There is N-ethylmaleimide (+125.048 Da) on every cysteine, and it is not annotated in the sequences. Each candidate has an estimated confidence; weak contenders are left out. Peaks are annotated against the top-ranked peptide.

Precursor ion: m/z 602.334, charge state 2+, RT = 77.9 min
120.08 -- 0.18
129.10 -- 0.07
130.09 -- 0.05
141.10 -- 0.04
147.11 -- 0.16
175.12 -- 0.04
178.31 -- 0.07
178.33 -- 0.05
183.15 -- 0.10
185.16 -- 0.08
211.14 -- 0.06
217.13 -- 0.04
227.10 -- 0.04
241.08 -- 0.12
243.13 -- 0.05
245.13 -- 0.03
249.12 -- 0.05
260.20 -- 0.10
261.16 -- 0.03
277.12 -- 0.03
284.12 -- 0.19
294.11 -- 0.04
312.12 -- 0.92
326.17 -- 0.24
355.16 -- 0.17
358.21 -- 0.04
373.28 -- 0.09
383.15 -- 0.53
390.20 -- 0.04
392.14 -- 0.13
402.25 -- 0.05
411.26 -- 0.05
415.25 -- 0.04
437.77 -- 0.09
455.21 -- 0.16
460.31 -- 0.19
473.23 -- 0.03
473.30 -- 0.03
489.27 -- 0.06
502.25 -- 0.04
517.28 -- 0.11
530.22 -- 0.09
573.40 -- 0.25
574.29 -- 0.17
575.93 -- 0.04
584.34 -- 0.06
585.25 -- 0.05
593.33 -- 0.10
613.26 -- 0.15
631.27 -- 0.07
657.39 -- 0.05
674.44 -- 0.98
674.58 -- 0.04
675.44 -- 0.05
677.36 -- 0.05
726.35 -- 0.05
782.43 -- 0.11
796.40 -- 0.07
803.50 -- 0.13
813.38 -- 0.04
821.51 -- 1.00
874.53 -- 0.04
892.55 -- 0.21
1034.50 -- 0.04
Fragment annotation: F immonium = 120.08, y1-H2O = 129.10, y1-NH3 = 130.09, y1 = 147.11, b2 = 241.08, internal FT = 249.12, y2 = 260.20, a3 = 284.12, b3-H2O = 294.11, b3 = 312.12, a4 = 355.16, y3 = 373.28, b4 = 383.15, y7-H2O²⁺ = 402.25, y7²⁺ = 411.26, internal TLSL = 415.25, y8-H2O²⁺ = 437.77, y4 = 460.31, b5 = 530.22, y5 = 573.40, prec-H2O²⁺ = 593.33, b6-H2O = 613.26, b6 = 631.27, y6 = 674.44, b7-H2O = 726.35, y7-H2O = 803.50, b8-H2O = 813.38, y7 = 821.51, y8-H2O = 874.53, y8 = 892.55
Shortlist: {"[Glu->pyro-Glu]-EEAAFTLSLLK": "75%"}

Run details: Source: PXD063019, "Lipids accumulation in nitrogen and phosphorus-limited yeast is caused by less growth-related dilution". The study covers Yarrowia lipolytica and Rhodotorula toruloides. Sample conditions: strain: IFO0880; material: cells; method: label-free data-dependent acquisition, Orbitrap Fusion Lumos. The proteins were cleaved with trypsin. Fragmentation: HCD.